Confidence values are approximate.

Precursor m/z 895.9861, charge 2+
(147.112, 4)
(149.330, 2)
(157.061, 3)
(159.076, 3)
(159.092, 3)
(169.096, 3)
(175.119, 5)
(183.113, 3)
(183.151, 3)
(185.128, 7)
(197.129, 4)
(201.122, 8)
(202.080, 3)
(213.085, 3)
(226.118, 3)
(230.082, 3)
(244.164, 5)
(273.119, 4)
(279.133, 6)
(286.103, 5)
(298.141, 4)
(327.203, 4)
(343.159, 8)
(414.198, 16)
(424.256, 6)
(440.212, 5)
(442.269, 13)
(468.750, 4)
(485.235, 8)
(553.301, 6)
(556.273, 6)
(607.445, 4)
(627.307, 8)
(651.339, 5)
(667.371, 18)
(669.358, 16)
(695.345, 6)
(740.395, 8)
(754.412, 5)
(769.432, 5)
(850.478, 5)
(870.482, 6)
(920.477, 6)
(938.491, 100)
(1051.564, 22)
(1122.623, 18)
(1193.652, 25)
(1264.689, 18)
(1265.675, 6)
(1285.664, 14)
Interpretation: ALGGDLAAAIPSSPQPTPK
Match confidence: 99%
Also possible: none in contention
PTMs: none | Monoisotopic mass: 1789.9574 Da | Mass error: +0.1 ppm | Intensity explained: 69% | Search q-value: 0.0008 | Protein: Protein piccolo (Pclo, Q9JKS6) | Organism: Rattus norvegicus
Assignments:
- y1, 147.112
- b2, 185.128
- internal PQ, 226.118
- y2, 244.164
- y3-H2O, 327.203
- internal LGGD, 343.159
- b5, 414.198
- y4-H2O, 424.256
- y4, 442.269
- y5-NH3, 553.301
- b8-H2O, 651.339
- y6, 667.371
- b8, 669.358
- b9, 740.395
- y7, 754.412
- y9-H2O, 920.477
- y9, 938.491
- y10, 1051.564
- y11, 1122.623
- y12, 1193.652
- y13, 1264.689

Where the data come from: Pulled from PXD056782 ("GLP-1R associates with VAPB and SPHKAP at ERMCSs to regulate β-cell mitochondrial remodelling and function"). Material from Rattus norvegicus was analysed. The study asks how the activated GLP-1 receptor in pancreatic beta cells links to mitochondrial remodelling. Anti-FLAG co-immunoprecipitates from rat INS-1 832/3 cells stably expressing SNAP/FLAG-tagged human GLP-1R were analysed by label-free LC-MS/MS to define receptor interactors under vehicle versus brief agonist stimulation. Conditions of this sample: material: beta cell line (insulinoma cells); extract: anti-FLAG co-immunoprecipitate, on-bead tryptic digest. The digest was prepared with trypsin. Run on Q Exactive, fragmented with HCD.